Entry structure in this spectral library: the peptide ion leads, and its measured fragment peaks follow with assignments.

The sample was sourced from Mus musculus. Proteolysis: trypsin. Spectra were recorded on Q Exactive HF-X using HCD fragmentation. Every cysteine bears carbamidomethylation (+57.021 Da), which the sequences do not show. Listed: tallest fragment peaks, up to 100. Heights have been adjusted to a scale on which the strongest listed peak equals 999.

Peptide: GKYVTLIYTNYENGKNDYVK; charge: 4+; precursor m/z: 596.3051
• 104.053, 40
• 110.072, 52
• 119.050, 44
• 120.081, 41
• 129.103, 375 y1-H2O
• 130.087, 122 y1-NH3
• 136.076, 999 imm(Y)
• 143.082, 47
• 147.113, 232 y1
• 173.129, 141 internal-VT-CO
• 175.120, 63
• 186.124, 128 b2
• 187.108, 57
• 187.145, 53 internal-TL-CO
• 192.102, 48
• 193.097, 93
• 201.124, 92 internal-VT
• 215.140, 62 internal-TL
• 216.098, 99 internal-TN
• 221.102, 52
• 235.145, 65 internal-YV-CO
• 237.124, 168 internal-YT-CO
• 246.181, 79 y2
• 249.098, 231
• 249.160, 77
• 250.123, 53
• 257.124, 167
• 263.140, 38 internal-YV
• 265.119, 90 internal-YT
• 278.115, 38 internal-NY
• 303.926, 58
• 308.697, 35
• 317.699, 57
• 328.199, 37
• 331.201, 77
• 356.192, 49
• 361.198, 295
• 362.183, 115
• 374.243, 46
• 379.162, 64 internal-YTN
• 401.216, 39
• 409.246, 80 y3
• 433.217, 64
• 448.258, 59 b4
• 459.260, 49
• 473.277, 35
• 474.272, 36
• 502.234, 43
• 506.221, 73
• 531.299, 62 b5-H2O
• 549.304, 93 b5
• 553.290, 40
• 568.275, 36
• 573.330, 51
• 575.312, 63
• 577.760, 44
• 588.299, 46
• 615.294, 149 y10++
• 619.305, 36
• 633.355, 38
• 638.315, 60 y5
• 639.844, 91
• 642.359, 41
• 644.376, 148 b6-H2O
• 662.388, 371 b6
• 663.806, 67 y11-NH3++
• 672.317, 269 y11++
• 676.297, 72
• 677.815, 70
• 696.386, 53
• 713.334, 98
• 713.831, 128 y12-H2O++
• 714.330, 129 y12-NH3++
• 722.839, 395 y12++
• 727.830, 41
• 734.317, 109
• 757.475, 49
• 769.881, 73
• 775.474, 142 b7
• 786.381, 36
• 793.405, 36
• 795.365, 114 y13-H2O++
• 795.863, 128 y13-NH3++
• 799.398, 42
• 804.372, 367 y13++
• 823.437, 59 y7
• 829.429, 36
• 835.479, 138
• 836.482, 213
• 851.914, 36 y14-H2O++
• 852.405, 46 y14-NH3++
• 859.454, 50
• 860.910, 63 y14++
• 862.414, 48
• 863.376, 46
• 929.489, 75
• 937.478, 115 y8
• 991.447, 84
• 1066.514, 95 y9
• 1229.571, 49 y10
Estimated probability: 99%